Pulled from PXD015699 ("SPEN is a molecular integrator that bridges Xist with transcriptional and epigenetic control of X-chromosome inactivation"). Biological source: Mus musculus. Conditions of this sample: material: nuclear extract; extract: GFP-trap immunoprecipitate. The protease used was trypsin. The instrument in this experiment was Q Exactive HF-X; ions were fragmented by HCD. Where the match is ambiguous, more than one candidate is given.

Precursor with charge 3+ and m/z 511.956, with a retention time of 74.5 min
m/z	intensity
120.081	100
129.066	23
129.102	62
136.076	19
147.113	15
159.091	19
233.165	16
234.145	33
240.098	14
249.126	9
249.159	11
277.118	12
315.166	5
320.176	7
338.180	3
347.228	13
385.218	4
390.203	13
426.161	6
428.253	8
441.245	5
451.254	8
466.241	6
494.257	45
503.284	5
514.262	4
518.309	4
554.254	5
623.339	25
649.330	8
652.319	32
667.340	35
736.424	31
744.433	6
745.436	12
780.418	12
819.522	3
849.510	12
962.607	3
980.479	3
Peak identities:
147.113,y1
234.145,y2
347.228,y3
623.339,y5
736.424,y6
849.510,y7
129.102,y1-H2O
240.098,b2-H2O
426.161,b4-H2O
554.254,b5-H2O
667.340,b6-H2O
780.418,b7-H2O
277.118,EF internal
315.166,GEK internal
390.203,LEF internal
428.253,GEKI internal
503.284,ILEF internal
120.081,immonium F
Suggested sequence: EQGEKIILEFLSK (99%)
Modified residues: none
Molecular formula: C70H116N16O22
Theoretical neutral mass: 1532.8450 Da
Backbone bonds with an ion: 6 of 12
Order taken from the database: E1-I6, E9-F10